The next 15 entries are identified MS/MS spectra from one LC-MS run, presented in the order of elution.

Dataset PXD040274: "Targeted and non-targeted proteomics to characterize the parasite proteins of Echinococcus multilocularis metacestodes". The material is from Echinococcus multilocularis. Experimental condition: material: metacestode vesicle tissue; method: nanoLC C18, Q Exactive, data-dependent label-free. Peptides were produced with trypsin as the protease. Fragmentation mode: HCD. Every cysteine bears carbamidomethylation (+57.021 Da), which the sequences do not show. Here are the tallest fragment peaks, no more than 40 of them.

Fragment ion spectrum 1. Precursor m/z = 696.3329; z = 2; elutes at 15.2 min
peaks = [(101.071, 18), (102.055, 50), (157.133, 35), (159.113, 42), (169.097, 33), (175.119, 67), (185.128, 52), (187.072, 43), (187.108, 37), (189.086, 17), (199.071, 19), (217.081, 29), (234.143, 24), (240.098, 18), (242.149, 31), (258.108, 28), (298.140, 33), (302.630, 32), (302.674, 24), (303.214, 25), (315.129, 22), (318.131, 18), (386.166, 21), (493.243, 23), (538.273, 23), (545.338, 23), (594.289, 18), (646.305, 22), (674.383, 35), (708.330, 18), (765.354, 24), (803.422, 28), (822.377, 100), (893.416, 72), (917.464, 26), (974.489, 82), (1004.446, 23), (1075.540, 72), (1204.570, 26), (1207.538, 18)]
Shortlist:
1. LAGEQAGGGGTMQSK - almost certain
Modifications: none; Protein: Unc 112 protein (EmuJ_001122100, A0A068YFX4); Position in protein: 786-800; Order not shown by the fragments: L1-A2, E4-Q5, M12-Q13, S14-K15
Fragment matches:
- y2, 234.143
- y4, 493.243
- y5, 594.289
- y7, 708.330
- y8, 765.354
- y9, 822.377
- y10, 893.416
- y13, 1207.538
- b2, 185.128
- b3, 242.149
- y11-NH3, 1004.446
- a2, 157.133
- int(AGE-H2O), 240.098
- int(AGE), 258.108
- int(GEQ), 315.129
- int(AGEQ), 386.166
- imm. Q, 101.071
- imm. E, 102.055
Looks chimeric with: VSETGNEEEIKR, 2+, precursor 695.84. Ions: y1 175.119, b2 187.108, y2 303.214, y4 545.338, y5 674.383, y6 803.422, y7 917.464, y8 974.489, y9 1075.540, y10 1204.570

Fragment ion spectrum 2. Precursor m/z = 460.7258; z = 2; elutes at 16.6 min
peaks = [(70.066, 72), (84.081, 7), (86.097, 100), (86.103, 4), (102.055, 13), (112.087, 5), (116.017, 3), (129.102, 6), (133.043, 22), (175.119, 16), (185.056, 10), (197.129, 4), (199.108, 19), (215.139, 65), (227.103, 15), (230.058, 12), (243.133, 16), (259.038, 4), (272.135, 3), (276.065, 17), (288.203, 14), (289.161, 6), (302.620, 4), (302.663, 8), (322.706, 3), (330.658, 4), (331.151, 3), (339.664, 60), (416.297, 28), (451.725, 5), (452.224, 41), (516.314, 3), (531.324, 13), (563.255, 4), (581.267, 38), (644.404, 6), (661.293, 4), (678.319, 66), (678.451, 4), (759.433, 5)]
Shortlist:
1. LEPEYNR - almost certain
Modifications: none; Protein: Protein disulfide-isomerase (EmuJ_000094600, A0A087VY02); Position in protein: 58-64; Order not shown by the fragments: L1-E2
Fragment matches:
- y1, 175.119
- y2, 289.161
- y3, 452.224
- y4, 581.267
- y5, 678.319
- y5++, 339.664
- b2, 243.133
- y2-NH3, 272.135
- y4-H2O, 563.255
- y5-NH3, 661.293
- y5-H2O++, 330.658
- y5-NH3++, 331.151
- a2, 215.139
- p-H2O++, 451.725
- int(EP-CO), 199.108
- int(EP), 227.103
- imm. P, 70.066
- imm. L/I, 86.097
- imm. E, 102.055
- imm. R-NH3, 112.087

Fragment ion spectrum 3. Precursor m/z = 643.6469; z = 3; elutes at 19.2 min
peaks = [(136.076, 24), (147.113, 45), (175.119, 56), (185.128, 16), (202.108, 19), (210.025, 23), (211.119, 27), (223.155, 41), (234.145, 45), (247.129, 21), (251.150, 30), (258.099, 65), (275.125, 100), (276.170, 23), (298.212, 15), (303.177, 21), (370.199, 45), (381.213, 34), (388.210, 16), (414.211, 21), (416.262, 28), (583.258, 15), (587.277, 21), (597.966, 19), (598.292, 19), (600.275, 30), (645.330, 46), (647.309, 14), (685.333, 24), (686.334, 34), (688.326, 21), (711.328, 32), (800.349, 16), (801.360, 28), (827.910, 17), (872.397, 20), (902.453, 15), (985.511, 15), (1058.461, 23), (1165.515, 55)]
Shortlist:
1. HHITFKPNNEGSADFSK - almost certain
Modifications: none; Protein: Proteinase inhibitor I25 cystatin (EmuJ_000849600, A0A068Y8P6); Position in protein: 135-151; Order not shown by the fragments: T4-F5, P7-E10, G11-D14
Fragment matches:
- y1, 147.113
- y2, 234.145
- y3, 381.213
- y7, 711.328
- y11, 1165.515
- y11++, 583.258
- y12++, 647.309
- y15++, 827.910
- b2, 275.125
- b3, 388.210
- b3-H2O, 370.199
- a2, 247.129
Looks chimeric with: ARADADAEFYR, 2+, precursor 642.80. Ions: y1 175.119, b4 414.211, b6 600.275, y5 685.333, b8 800.349

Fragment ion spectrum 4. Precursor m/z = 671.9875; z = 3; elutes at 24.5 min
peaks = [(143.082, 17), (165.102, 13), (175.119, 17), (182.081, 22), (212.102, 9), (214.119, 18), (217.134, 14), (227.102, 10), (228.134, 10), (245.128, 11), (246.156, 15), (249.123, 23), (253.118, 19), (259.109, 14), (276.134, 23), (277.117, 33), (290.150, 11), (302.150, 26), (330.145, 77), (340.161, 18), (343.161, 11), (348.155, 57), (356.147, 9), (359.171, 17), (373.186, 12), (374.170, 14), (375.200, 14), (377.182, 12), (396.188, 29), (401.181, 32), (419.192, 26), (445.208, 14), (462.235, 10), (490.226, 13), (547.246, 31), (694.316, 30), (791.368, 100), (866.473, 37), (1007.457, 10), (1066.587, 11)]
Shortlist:
1. KLPNQPEEASEPFGDEAR - highly likely
Modifications: none; Protein: SNase domain containing protein (EmuJ_001073700, A0A068YLF1); Position in protein: 580-597; Order not shown by the fragments: K1-E11
Fragment matches:
- y1, 175.119
- y2, 246.156
- y3, 375.200
- y4, 490.226
- y5, 547.246
- y6, 694.316
- y7, 791.368
- y7++, 396.188
- int(PFG), 302.150
- int(PNQ), 340.161
- int(PEE), 356.147
- int(EPF), 374.170

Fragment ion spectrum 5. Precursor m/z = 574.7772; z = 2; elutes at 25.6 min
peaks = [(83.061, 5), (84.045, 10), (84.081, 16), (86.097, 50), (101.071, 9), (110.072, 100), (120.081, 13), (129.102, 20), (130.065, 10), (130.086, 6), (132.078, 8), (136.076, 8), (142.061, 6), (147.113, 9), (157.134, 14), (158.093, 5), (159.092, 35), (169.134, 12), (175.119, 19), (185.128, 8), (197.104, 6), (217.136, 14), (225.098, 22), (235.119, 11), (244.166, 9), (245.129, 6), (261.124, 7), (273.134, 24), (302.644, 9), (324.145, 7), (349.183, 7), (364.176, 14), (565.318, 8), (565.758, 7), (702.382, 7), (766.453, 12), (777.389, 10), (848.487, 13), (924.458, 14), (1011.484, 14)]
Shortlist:
1. HSFWLESSR - almost certain
Modifications: none; Protein: Talin 2 (EmuJ_001166200, A0A068XTY4); Position in protein: 56-64; Order not shown by the fragments: W4-E6
Fragment matches:
- y1, 175.119
- y3, 349.183
- y6, 777.389
- y7, 924.458
- y8, 1011.484
- b2, 225.098
- y1-NH3, 158.093
- a2, 197.104
- imm. E-H2O, 84.045
- imm. L/I, 86.097
- imm. H, 110.072
- imm. F, 120.081
- imm. W, 159.092

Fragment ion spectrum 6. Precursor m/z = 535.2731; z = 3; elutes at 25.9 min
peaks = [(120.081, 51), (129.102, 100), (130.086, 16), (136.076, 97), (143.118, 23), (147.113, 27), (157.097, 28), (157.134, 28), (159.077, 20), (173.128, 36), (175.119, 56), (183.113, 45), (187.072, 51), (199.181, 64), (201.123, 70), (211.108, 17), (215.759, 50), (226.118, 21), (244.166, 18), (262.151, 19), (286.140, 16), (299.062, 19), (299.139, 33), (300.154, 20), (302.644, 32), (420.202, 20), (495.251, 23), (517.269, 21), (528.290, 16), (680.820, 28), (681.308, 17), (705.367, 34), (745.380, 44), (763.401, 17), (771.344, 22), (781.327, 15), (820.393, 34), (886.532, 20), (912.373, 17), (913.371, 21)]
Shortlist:
1. LIQDEGKDGSWLSR - highly likely
Modifications: none; Protein: 26S proteasome non-ATPase regulatory subunit 2 (EmuJ_000223600, A0A087W1P8); Position in protein: 395-408; Order not shown by the fragments: L1-K7, G9-L12
Fragment matches:
- y1, 175.119
- y2, 262.151
- y6, 705.367
- y7, 820.393
- y12-NH3++, 680.820
- a2, 199.181

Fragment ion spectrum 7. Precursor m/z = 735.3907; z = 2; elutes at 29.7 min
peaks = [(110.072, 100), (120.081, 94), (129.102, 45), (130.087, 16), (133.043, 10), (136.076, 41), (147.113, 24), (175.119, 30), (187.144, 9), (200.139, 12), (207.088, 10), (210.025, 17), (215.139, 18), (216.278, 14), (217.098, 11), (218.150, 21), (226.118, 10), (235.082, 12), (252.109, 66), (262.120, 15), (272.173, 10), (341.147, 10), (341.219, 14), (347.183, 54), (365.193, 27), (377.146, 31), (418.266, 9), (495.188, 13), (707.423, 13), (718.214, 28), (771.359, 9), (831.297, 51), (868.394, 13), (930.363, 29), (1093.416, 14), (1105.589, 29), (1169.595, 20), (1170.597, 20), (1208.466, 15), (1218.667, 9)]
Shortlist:
1. HNLPQDYLATVAK - almost certain
Modifications: none; Protein: Phospholipase A 2 activating protein (EmuJ_000477800, A0A068XZ89); Position in protein: 434-446; Order not shown by the fragments: H1-N2, P4-Y7, L8-A9, T10-V11
Fragment matches:
- y1, 147.113
- y2, 218.150
- y4, 418.266
- y10, 1105.589
- y11, 1218.667
- b2, 252.109
- b3, 365.193
- b7, 868.394
- y1-H2O, 129.102
- y1-NH3, 130.087
- y2-H2O, 200.139
- b2-NH3, 235.082
- b3-H2O, 347.183
- int(PQ), 226.118
- int(PQD), 341.147
- imm. H, 110.072
- imm. Y, 136.076

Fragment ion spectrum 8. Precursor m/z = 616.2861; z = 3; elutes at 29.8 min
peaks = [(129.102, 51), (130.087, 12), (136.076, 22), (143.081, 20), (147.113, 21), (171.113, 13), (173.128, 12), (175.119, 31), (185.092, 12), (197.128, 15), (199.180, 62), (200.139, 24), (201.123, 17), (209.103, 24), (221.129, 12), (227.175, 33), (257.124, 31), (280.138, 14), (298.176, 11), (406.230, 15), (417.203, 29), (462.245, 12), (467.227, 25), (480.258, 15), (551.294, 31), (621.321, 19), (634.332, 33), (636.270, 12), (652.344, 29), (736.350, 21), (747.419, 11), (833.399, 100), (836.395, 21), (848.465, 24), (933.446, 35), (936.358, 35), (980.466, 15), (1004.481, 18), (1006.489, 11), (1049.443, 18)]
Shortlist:
1. AANLPTTELSFDDCHR - highly likely
Modifications: only the fixed ones; Protein: Acetyltransferase (A0A068Y2A1); Position in protein: 334-349; Order not shown by the fragments: L4-E8, S10-H15
Fragment matches:
- y1, 175.119
- y7, 936.358
- y8, 1049.443
- b2, 143.081
- b3, 257.124
Looks chimeric with: AHASLATLTFPDNTTGTK, 3+, precursor 615.98. Ions: y1 147.113, b2 209.103, b3 280.138, y4 406.230, b5 480.258, b6 551.294, y6 621.321, b7 652.344, y7 736.350, y8 833.399, y9 980.466

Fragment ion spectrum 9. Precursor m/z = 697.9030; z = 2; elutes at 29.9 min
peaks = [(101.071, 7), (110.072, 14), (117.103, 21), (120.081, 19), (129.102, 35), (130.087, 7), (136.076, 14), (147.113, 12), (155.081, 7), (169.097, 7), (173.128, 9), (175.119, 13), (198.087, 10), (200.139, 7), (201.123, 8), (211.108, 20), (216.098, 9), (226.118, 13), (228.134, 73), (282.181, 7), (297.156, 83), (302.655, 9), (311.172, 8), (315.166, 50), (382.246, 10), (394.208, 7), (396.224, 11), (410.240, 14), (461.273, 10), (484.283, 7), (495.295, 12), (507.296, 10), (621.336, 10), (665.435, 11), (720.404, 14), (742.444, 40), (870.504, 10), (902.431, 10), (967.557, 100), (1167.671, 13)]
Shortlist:
1. VQSLPGAPALNVTK - almost certain
Modifications: none; Protein: Iron-sulfur clusters transporter ABCB7, mitochondrial (EmuJ_000928300, A0A068YE79); Position in protein: 424-437; Order not shown by the fragments: V1-Q2, G6-A7, P8-L10, N11-T13
Fragment matches:
- y1, 147.113
- y4, 461.273
- y7, 742.444
- y9, 870.504
- y10, 967.557
- y10++, 484.283
- y12, 1167.671
- b2, 228.134
- b3, 315.166
- y1-H2O, 129.102
- y1-NH3, 130.087
- b2-NH3, 211.108
- b3-H2O, 297.156
- b4-H2O, 410.240
- b5-H2O, 507.296
- a2, 200.139
- int(PG), 155.081
- int(AP), 169.097
- int(SL-CO), 173.128
- int(QS-H2O), 198.087
- int(SL), 201.123
- int(QS), 216.098
- int(PGA), 226.118
- int(PAL), 282.181
- int(PGAPA), 394.208
- int(PALN), 396.224
- int(PALNV), 495.295
- imm. Q, 101.071

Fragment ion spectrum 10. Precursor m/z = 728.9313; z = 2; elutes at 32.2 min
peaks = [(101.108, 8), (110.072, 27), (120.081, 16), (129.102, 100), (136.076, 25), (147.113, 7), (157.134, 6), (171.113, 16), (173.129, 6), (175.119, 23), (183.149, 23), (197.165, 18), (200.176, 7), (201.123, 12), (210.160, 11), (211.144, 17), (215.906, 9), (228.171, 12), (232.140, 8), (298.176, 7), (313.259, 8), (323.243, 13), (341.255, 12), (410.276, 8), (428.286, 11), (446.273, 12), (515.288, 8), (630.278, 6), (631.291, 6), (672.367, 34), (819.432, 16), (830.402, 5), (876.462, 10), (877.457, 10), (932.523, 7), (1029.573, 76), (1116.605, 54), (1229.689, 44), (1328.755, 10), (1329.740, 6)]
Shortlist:
1. KVISPLFPESAIR - almost certain
Modifications: none; Protein: Epidermal growth factor receptor kinase (EmuJ_000099700, A0A087VYN4); Position in protein: 372-384; Order not shown by the fragments: P8-E9, S10-I12
Fragment matches:
- y1, 175.119
- y4, 446.273
- y6, 672.367
- y7, 819.432
- y8, 932.523
- y9, 1029.573
- y9++, 515.288
- y10, 1116.605
- y11, 1229.689
- y12, 1328.755
- b2, 228.171
- b3, 341.255
- b4, 428.286
- b2-H2O, 210.160
- b2-NH3, 211.144
- b3-H2O, 323.243
- b4-H2O, 410.276
- a1, 101.108
- a2, 200.176
- a3, 313.259
- int(IS-CO), 173.129
- int(IS), 201.123
- int(ISP), 298.176
- imm. F, 120.081

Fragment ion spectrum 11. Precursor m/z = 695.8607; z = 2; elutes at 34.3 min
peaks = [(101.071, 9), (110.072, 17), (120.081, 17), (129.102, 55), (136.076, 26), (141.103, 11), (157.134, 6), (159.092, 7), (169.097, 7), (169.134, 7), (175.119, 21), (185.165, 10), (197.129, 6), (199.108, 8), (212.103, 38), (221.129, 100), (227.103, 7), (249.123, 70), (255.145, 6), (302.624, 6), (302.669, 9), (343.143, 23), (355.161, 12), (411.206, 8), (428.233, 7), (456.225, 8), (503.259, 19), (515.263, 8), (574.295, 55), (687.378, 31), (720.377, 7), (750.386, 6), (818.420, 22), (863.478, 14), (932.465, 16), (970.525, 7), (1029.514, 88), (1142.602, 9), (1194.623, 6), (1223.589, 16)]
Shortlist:
1. TFLPNMIAGSSPR - almost certain
Modifications: none; Protein: Dolichyl-diphosphooligosaccharide--protein glycosyltransferase subunit STT3A (EmuJ_000999300, A0A068YBW5); Position in protein: 385-397; Order not shown by the fragments: T1-F2, G9-P12
Fragment matches:
- y1, 175.119
- y5, 503.259
- y6, 574.295
- y7, 687.378
- y8, 818.420
- y9, 932.465
- y10, 1029.514
- y10++, 515.263
- y11, 1142.602
- b2, 249.123
- y2-NH3, 255.145
- a2, 221.129
- int(PN), 212.103
- int(PNM), 343.143
- int(LPNM), 456.225
- imm. F, 120.081

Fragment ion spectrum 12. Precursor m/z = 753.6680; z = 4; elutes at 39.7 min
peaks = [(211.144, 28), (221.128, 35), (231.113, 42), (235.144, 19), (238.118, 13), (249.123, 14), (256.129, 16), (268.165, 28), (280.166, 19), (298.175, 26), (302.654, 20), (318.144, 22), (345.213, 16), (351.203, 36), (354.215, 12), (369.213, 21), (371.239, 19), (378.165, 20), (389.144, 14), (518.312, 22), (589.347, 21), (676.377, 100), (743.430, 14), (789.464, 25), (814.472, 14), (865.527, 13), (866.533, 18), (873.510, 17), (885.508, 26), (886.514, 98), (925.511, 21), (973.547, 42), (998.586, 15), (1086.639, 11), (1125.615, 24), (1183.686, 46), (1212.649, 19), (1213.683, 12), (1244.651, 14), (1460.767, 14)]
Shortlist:
1. FTSPAVSPPRPSHVPGLTPLSPISAFPVR - highly likely
Modifications: none; Protein: Dihydrolipoyllysine-residue succinyltransferase component of 2-oxoglutarate dehydrogenase complex, mitochondrial (EmuJ_000851500, A0A068YCB5); Position in protein: 169-197; Order not shown by the fragments: F1-T2, S3-V14, P15-T18, P27-R29
Fragment matches:
- y3, 371.239
- y4, 518.312
- y5, 589.347
- y6, 676.377
- y7, 789.464
- y8, 886.514
- y9, 973.547
- y10, 1086.639
- y11, 1183.686
- b2, 249.123
- b14, 1460.767
- y3-NH3, 354.215
- y17-H2O++, 885.508
- b2-H2O, 231.113
- b3-H2O, 318.144
- a2, 221.128
- int(PL), 211.144
- int(SPA-H2O), 238.118
- int(SPA), 256.129
- int(PAV), 268.165
- int(PLS-H2O), 280.166
- int(PLS), 298.175
- int(PGLT), 369.213

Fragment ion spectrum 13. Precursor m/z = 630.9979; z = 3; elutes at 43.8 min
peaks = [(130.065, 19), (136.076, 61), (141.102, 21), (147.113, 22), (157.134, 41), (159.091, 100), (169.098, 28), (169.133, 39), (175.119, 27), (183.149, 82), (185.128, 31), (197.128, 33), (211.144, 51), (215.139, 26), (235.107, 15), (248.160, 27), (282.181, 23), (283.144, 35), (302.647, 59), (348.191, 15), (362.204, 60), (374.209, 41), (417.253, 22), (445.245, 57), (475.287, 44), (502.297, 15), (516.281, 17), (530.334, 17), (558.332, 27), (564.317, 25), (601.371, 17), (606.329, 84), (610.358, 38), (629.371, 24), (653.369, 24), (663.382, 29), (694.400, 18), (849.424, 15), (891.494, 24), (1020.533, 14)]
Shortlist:
1. IAPIYAIADNGWMINTK - almost certain
Modifications: none; Order not shown by the fragments: I1-A2, I4-Y5, I7-N10, G11-W12
Fragment matches:
- y1, 147.113
- y2, 248.160
- y3, 362.204
- y4, 475.287
- y5, 606.329
- y7, 849.424
- b2, 185.128
- b3, 282.181
- b5, 558.332
- b6, 629.371
- a2, 157.134
- a5, 530.334
- a6, 601.371
- int(AP-CO), 141.102
- int(AP), 169.098
- int(PI-CO), 183.149
- int(PI), 211.144
- int(YA), 235.107
- int(IYA), 348.191
- int(PIY), 374.209
- int(APIY), 445.245
- imm. Y, 136.076
- imm. W, 159.091

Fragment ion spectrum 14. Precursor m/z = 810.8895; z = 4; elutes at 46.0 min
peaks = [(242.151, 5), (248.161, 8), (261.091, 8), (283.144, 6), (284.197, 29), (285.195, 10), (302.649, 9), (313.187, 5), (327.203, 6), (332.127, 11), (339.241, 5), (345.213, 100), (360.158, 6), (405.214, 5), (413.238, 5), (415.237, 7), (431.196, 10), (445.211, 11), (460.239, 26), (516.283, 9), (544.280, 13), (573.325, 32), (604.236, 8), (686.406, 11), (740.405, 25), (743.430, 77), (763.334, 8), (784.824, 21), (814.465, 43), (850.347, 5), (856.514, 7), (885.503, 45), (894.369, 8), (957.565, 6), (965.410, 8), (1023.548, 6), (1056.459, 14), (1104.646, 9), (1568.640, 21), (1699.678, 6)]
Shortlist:
1. VLAMEPNGGYDAMNDRYVDMIAAGIIDPTK - highly likely
Modifications: none; Protein: Heat shock protein 60 (EmuJ_001190900, A0A068XUP7); Position in protein: 490-519; Order not shown by the fragments: V1-A3, P6-D19, M20-I21, T29-K30
Fragment matches:
- y2, 248.161
- y3, 345.213
- y4, 460.239
- y5, 573.325
- y6, 686.406
- y7, 743.430
- y8, 814.465
- y9, 885.503
- b3, 284.197
- b4, 415.237
- b5, 544.280
- b19++, 1056.459
- y3-H2O, 327.203
- a5, 516.283
- int(AGI), 242.151
- int(ME), 261.091
- int(IAAG), 313.187
- int(AME), 332.127
- int(DMI), 360.158
- int(DMIA), 431.196
- int(LAME), 445.211
- int(PNGGYD), 604.236

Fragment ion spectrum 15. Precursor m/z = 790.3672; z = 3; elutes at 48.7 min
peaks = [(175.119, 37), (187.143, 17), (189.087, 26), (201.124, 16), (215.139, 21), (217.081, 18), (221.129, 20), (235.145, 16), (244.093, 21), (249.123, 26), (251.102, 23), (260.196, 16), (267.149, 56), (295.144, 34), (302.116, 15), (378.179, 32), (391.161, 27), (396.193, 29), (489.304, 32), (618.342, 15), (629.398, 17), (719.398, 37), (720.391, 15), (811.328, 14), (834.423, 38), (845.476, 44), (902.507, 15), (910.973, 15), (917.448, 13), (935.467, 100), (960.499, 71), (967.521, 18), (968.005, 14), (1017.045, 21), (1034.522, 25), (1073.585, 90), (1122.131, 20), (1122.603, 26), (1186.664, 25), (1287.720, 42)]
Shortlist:
1. STMTFNEFVDYVTDTETQLK - highly likely
Modifications: none; Protein: Calcium binding mitochondrial carrier protein (EmuJ_001045600, A0A068YDT2); Position in protein: 62-81; Order not shown by the fragments: S1-T2, M3-E7, F8-Y11, T17-Q18, L19-K20
Fragment matches:
- y2, 260.196
- y4, 489.304
- y5, 618.342
- y6, 719.398
- y7, 834.423
- y8, 935.467
- y9, 1034.522
- b2, 189.087
- b7, 811.328
- y8-H2O, 917.448
- b3-H2O, 302.116
- int(FNE), 391.161